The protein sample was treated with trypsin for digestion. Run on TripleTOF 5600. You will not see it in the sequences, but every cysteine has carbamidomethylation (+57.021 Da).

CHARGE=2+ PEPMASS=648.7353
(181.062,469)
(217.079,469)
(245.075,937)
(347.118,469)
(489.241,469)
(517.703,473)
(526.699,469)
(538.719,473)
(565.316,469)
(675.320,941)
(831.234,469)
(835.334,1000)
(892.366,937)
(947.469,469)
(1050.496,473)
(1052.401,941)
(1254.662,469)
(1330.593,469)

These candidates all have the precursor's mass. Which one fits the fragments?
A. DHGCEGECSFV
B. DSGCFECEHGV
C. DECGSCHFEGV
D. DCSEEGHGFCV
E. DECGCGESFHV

E (DECGCGESFHV). b and y ions matched to peaks: 0 for A, 0 for B, 5 for C, 0 for D and 7 for E.

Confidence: firm, 99%
Fragment ions: 489.24 is y4 | 675.32 is y6 | 835.33 is y7 | 892.37 is y8 | 1052.40 is y9 | 526.70 is y9++ | 245.08 is b2 | 517.70 is y9-H2O++ | 217.08 is a2